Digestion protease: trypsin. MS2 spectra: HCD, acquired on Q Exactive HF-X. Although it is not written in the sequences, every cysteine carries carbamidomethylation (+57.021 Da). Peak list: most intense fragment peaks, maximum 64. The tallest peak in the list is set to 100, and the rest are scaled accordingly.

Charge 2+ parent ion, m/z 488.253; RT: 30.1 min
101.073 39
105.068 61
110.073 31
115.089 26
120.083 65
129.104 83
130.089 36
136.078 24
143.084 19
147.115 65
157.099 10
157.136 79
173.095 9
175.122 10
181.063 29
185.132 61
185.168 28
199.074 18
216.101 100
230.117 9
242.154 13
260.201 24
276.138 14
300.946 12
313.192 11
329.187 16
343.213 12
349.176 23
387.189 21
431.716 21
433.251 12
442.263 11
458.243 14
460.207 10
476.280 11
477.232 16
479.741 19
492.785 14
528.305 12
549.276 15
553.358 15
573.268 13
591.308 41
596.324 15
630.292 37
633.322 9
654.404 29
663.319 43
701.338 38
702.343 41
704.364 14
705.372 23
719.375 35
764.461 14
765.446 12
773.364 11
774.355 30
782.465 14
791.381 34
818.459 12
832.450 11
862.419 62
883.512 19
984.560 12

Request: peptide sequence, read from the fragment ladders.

The precursor ion (m/z 488.253, charge 2+) has a neutral mass of 974.491 Da.

y ladder from the C-terminus, baseline water + proton = 19.018:
y1 147.115: +128.097 = K
y3 349.176: +202.061 = a gap that may be A + M, or D + S (this step gives no order)
y4 477.232: +128.056 = Q
y5 663.319: +186.087 = W
y6 791.381: +128.062 = Q
y7 862.419: +71.038 = A
Last y -> MH+ (whole peptide): 113.08 = L/I

Take a proton (1.007) as the start and read the b series from the N-terminus:
b2 185.132: +184.125 = a gap that may be A + L/I (this step gives no order)
b3 313.192: +128.060 = Q

Together the steps give LAQWQ<202.061>K, with each open stretch written as its mass. I and L are not distinguished.

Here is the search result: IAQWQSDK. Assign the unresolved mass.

The gap of 202.061 is SD, calculated 202.059.
Total: 974.482 Da calculated, 974.491 Da from the precursor.

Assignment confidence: good, 90%
Marked peaks:
101.073  immonium Q
129.104  y1-18
130.089  y1-17
147.115  y1
157.136  a2
185.132  b2
230.117  y4-18^2+
313.192  b3
349.176  y3
387.189  y6-18^2+
431.716  y7^2+
460.207  y4-17
477.232  y4
479.741  precursor-17^2+
663.319  y5
773.364  y6-18
774.355  y6-17
791.381  y6
862.419  y7